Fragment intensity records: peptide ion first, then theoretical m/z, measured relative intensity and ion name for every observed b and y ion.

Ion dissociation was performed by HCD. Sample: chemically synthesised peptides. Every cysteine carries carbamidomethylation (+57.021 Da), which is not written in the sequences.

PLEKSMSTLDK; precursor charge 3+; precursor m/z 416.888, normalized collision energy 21
[147.113, 0.200] y1+,
[211.144, 0.110] b2+,
[262.140, 0.080] y2+,
[278.160, 0.050] b5++,
[340.187, 0.060] b3+,
[343.681, 0.070] b6++,
[347.676, 0.030] y6++,
[375.224, 0.080] y3+,
[387.197, 0.030] b7++,
[391.192, 0.040] y7++,
[437.721, 0.030] b8++,
[455.239, 0.100] y8++,
[468.282, 0.070] b4+,
[476.271, 0.130] y4+,
[494.263, 0.020] b9++,
[519.760, 0.420] y9++,
[551.776, 0.390] b10++,
[555.314, 0.030] b5+,
[563.304, 0.360] y5+,
[576.302, 1.000] y10++,
[686.354, 0.030] b6+,
[694.344, 0.080] y6+,
[773.386, 0.010] b7+,
[781.376, 0.150] y7+,
[874.434, 0.030] b8+,
[909.471, 0.050] y8+

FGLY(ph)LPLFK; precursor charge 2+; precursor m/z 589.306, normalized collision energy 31
[147.113, 0.300] y1+,
[205.097, 0.370] b2+,
[294.181, 0.540] y2+,
[318.181, 0.120] b3+,
[407.265, 0.070] y3+,
[487.262, 0.540] y7++,
[504.318, 1.000] y4+,
[515.772, 0.350] y8++,
[561.211, 0.250] b4+,
[617.402, 0.380] y5+,
[674.295, 0.230] b5+,
[771.348, 0.130] b6+,
[860.432, 0.980] y6+,
[884.432, 0.190] b7+,
[973.516, 0.320] y7+,
[1030.537, 0.860] y8+

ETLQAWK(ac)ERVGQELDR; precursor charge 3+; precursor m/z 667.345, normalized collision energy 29
[175.119, 0.050] y1+,
[231.098, 0.040] b2+,
[344.182, 0.010] b3+,
[403.230, 0.020] y3+,
[472.240, 0.010] b4+,
[486.765, 0.050] y8++,
[532.273, 0.010] y4+,
[543.277, 0.010] b5+,
[551.286, 0.120] y9++,
[636.339, 0.280] y10++,
[642.341, 0.010] b10++,
[717.353, 0.030] y6+,
[729.378, 0.710] y11++,
[764.897, 1.000] y12++,
[816.421, 0.020] y7+,
[828.926, 0.490] y13++,
[885.468, 0.260] y14++,
[935.992, 0.030] y15++

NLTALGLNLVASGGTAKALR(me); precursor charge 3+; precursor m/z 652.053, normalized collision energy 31
[189.135, 0.120] y1+,
[228.134, 0.550] b2+,
[329.182, 0.120] b3+,
[373.256, 0.050] y3+,
[400.219, 0.050] b4+,
[437.759, 0.110] y9++,
[473.277, 0.100] y10++,
[513.303, 0.040] b5+,
[522.812, 0.130] y11++,
[579.354, 0.100] y12++,
[636.375, 0.320] y13++,
[683.409, 0.040] b7+,
[692.917, 0.150] y14++,
[721.428, 0.800] y15++,
[730.457, 0.120] y7+,
[777.970, 0.490] y16++,
[787.478, 0.280] y8+,
[813.489, 0.520] y17++,
[864.012, 0.830] y18++,
[874.510, 0.510] y9+,
[945.548, 1.000] y10+,
[1044.616, 0.450] y11+,
[1157.700, 0.040] y12+,
[1271.743, 0.140] y13+,
[1281.716, 0.040] b14+

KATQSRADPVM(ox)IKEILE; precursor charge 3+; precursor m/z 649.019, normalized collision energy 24
[148.060, 0.182] y1+,
[261.145, 0.182] y2+,
[429.725, 1.000] b8++,
[657.845, 0.091] b12++,
[786.414, 0.091] b14++,
[842.956, 0.182] b15++,
[873.459, 0.091] y15++,
[908.977, 0.182] y16++,
[1087.607, 0.182] y9+

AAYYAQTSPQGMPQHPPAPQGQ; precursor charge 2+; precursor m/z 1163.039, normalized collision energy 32
[306.145, 0.320] b3+,
[332.156, 0.050] y3+,
[429.209, 0.270] y4+,
[469.208, 0.160] b4+,
[500.246, 0.020] y5+,
[540.245, 0.140] b5+,
[597.299, 0.050] y6+,
[668.304, 0.070] b6+,
[694.352, 1.000] y7+,
[735.351, 0.040] y14++,
[769.352, 0.060] b7+,
[778.867, 0.010] y15++,
[831.411, 0.110] y8+,
[856.384, 0.030] b8+,
[1056.522, 0.450] y10+,
[1138.516, 0.010] b11+,
[1187.563, 0.040] y11+,
[1244.584, 0.110] y12+,
[1269.557, 0.010] b12+,
[1372.643, 0.010] y13+,
[1469.695, 0.420] y14+,
[1556.727, 0.140] y15+,
[1631.727, 0.020] b15+,
[1657.775, 0.100] y16+,
[1785.834, 0.020] y17+,
[1856.871, 0.030] y18+,
[1896.870, 0.020] b18+

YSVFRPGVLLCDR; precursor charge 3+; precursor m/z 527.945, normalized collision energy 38
[175.119, 0.450] y1+,
[251.103, 0.090] b2+,
[282.134, 0.010] y4++,
[290.146, 0.040] y2+,
[450.177, 0.140] y3+,
[465.247, 0.050] y8++,
[543.298, 0.050] y9++,
[563.261, 0.160] y4+,
[616.832, 0.330] y10++,
[653.341, 0.010] b5+,
[666.366, 0.550] y11++,
[676.345, 0.110] y5+,
[709.882, 1.000] y12++,
[775.413, 0.030] y6+,
[807.415, 0.020] b7+,
[832.435, 0.050] y7+,
[906.483, 0.030] b8+,
[929.487, 0.430] y8+

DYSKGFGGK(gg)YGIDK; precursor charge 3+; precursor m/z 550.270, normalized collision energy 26
[147.113, 0.070] y1+,
[262.140, 0.100] y2+,
[279.098, 0.130] b2+,
[298.158, 0.010] y5++,
[366.130, 0.020] b3+,
[375.224, 0.020] y3+,
[419.227, 0.060] y6++,
[432.245, 0.150] y4+,
[447.738, 0.070] y7++,
[476.248, 0.070] y8++,
[527.751, 0.050] b9++,
[578.293, 0.060] y10++,
[595.309, 0.290] y5+,
[609.283, 0.020] b10++,
[637.794, 0.010] b11++,
[642.341, 0.070] y11++,
[685.857, 1.000] y12++,
[694.336, 0.020] b12++,
[698.314, 0.050] b6+,
[751.849, 0.050] b13++,
[755.336, 0.030] b7+,
[767.388, 0.050] y13++,
[812.357, 0.020] b8+,
[837.446, 0.020] y6+,
[894.468, 0.030] y7+,
[951.489, 0.030] y8+,
[1054.495, 0.010] b9+,
[1155.579, 0.050] y10+

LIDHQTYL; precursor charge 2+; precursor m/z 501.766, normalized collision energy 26
[132.102, 0.610] y1+,
[227.175, 0.120] b2+,
[295.165, 0.300] y2+,
[354.687, 0.140] b6++,
[436.219, 0.090] b7++,
[479.261, 0.060] b4+,
[607.320, 0.150] b5+,
[708.367, 1.000] b6+,
[776.357, 0.220] y6+,
[871.431, 0.620] b7+,
[889.441, 0.150] y7+